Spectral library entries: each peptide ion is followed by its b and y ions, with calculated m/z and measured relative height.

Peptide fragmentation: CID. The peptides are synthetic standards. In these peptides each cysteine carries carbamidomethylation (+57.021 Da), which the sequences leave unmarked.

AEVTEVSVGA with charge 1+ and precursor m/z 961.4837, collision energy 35
1) {432.245, 5%} [y5+]
2) {530.246, 7%} [b5+]
3) {629.314, 33%} [b6+]
4) {662.336, 5%} [y7+]
5) {716.346, 26%} [b7+]
6) {761.404, 2%} [y8+]
7) {815.415, 100%} [b8+]
8) {872.436, 45%} [b9+]
9) {890.447, 50%} [y9+]

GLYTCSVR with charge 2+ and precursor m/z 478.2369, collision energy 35
1) {171.113, 8%} [b2+]
2) {175.119, 3%} [y1+]
3) {261.129, 1%} [y4++]
4) {274.187, 3%} [y2+]
5) {334.176, 15%} [b3+]
6) {361.219, 9%} [y3+]
7) {393.184, 100%} [y6++]
8) {435.224, 13%} [b4+]
9) {521.250, 21%} [y4+]
10) {595.254, 5%} [b5+]
11) {622.298, 46%} [y5+]
12) {682.286, 2%} [b6+]
13) {781.355, 4%} [b7+]
14) {785.361, 50%} [y6+]

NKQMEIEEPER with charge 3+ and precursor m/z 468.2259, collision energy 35
1) {175.119, 15%} [y1+]
2) {201.111, 19%} [y3++]
3) {243.145, 9%} [b2+]
4) {251.626, 2%} [b4++]
5) {265.632, 5%} [y4++]
6) {304.162, 5%} [y2+]
7) {316.147, 20%} [b5++]
8) {330.153, 20%} [y5++]
9) {371.204, 7%} [b3+]
10) {372.689, 50%} [b6++]
11) {386.695, 31%} [y6++]
12) {401.214, 100%} [y3+]
13) {437.210, 54%} [b7++]
14) {451.217, 14%} [y7++]
15) {501.732, 50%} [b8++]
16) {502.244, 51%} [b4+]
17) {516.737, 4%} [y8++]
18) {530.257, 76%} [y4+]
19) {550.258, 3%} [b9++]
20) {580.766, 11%} [y9++]
21) {614.779, 8%} [b10++]
22) {631.287, 60%} [b5+]
23) {644.814, 5%} [y10++]
24) {659.299, 80%} [y5+]
25) {744.371, 25%} [b6+]
26) {772.384, 16%} [y6+]
27) {873.413, 10%} [b7+]
28) {1002.456, 4%} [b8+]

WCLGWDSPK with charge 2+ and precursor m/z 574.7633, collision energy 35
1) {244.166, 13%} [y2+]
2) {331.198, 25%} [y3+]
3) {345.166, 1%} [y6++]
4) {347.117, 36%} [b2+]
5) {401.708, 2%} [y7++]
6) {446.225, 25%} [y4+]
7) {460.201, 13%} [b3+]
8) {481.724, 3%} [y8++]
9) {517.223, 5%} [b4+]
10) {632.304, 5%} [y5+]
11) {689.325, 42%} [y6+]
12) {703.302, 4%} [b5+]
13) {802.409, 100%} [y7+]
14) {818.329, 15%} [b6+]
15) {905.361, 9%} [b7+]
16) {962.440, 12%} [y8+]
17) {1002.414, 11%} [b8+]